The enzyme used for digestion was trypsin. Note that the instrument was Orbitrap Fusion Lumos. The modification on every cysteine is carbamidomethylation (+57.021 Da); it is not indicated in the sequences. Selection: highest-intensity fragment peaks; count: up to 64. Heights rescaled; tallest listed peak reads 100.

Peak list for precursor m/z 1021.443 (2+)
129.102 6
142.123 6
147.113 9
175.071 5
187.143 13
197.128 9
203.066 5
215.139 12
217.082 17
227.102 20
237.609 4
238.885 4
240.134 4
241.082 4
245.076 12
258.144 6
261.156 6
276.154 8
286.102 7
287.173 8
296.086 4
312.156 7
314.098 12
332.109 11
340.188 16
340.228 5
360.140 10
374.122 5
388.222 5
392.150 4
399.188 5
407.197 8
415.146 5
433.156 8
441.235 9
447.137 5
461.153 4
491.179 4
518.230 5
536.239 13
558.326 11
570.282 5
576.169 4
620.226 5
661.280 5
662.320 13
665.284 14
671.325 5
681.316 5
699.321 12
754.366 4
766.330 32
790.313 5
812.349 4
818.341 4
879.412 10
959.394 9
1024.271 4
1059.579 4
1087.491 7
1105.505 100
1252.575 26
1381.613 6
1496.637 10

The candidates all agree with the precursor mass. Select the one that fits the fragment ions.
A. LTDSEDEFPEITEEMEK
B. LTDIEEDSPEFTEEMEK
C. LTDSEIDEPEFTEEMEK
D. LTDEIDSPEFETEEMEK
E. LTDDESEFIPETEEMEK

The answer is A. b and y ions that find a matching peak: 14 for A, 7 for B, 8 for C, 7 for D and 12 for E.

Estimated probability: 0.99
Ion assignments: y1-H2O 129.102, y1 147.113, int. DS-CO 175.071, a2 187.143, b2-H2O 197.128, int. DS 203.066, b2 215.139, int. TD 217.082, int. PE 227.102, int. ED 245.076, y2-H2O 258.144, y2 276.154, b3-H2O 312.156, int. DSE-H2O 314.098, int. DSE 332.109, int. PEI 340.188, int. TEE 360.140, int. EDE 374.122, b4-H2O 399.188, y3 407.197, int. TDSE 433.156, int. PEIT 441.235, int. DSED 447.137, int. SEDE 461.153, int. TEEM 491.179, y4-H2O 518.230, y4 536.239, b6 661.280, y5 665.284, int. PEITEE 699.321, y6 766.330, b7 790.313, y7 879.412, y9-H2O 1087.491, y9 1105.505, y10 1252.575, y11 1381.613, y12 1496.637